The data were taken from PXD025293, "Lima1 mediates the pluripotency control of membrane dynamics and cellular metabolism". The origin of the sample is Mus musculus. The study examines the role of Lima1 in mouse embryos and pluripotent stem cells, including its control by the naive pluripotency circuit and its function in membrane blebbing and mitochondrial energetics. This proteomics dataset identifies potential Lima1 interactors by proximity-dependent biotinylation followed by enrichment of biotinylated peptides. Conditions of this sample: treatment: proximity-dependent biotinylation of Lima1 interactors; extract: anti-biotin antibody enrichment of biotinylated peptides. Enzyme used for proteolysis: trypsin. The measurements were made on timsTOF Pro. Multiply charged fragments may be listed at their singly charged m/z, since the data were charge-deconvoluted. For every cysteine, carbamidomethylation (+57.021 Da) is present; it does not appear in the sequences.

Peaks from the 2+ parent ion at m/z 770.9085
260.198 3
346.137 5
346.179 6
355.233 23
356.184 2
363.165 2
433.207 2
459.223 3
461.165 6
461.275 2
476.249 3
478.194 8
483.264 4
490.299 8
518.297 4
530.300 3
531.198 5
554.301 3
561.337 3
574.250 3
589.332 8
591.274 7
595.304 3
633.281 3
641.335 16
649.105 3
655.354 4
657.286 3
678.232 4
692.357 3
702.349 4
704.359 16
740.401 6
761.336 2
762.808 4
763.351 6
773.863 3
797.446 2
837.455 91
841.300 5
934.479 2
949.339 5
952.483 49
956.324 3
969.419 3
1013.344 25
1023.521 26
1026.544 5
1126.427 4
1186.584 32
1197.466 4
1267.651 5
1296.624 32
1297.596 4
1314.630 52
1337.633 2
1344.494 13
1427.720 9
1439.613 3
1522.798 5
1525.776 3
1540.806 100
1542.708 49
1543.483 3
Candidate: LLQYADPVSAQHAK, very high
Chemical formula: C69H109N19O21 | Calculated monoisotopic mass: 1539.8045 Da | Mass error: -1.4 ppm | Termini: one end was not made by the enzyme
Matched peaks:
| m/z | ion |
|---|---|
| 355.233 | b3 |
| 363.165 | int QYA |
| 476.249 | int LQYA |
| 478.194 | int QYAD |
| 483.264 | y4 |
| 490.299 | a4 |
| 518.297 | b4 |
| 554.301 | y5 |
| 561.337 | a5 |
| 589.332 | b5 |
| 641.335 | y6 |
| 704.359 | b6 |
| 740.401 | y7 |
| 837.455 | y8 |
| 934.479 | y9-H2O |
| 952.483 | y9 |
| 1023.521 | y10 |
| 1186.584 | y11 |
| 1296.624 | y12-H2O |
| 1297.596 | y12-NH3 |
| 1314.630 | y12 |
| 1427.720 | y13 |
| 1540.806 | parent |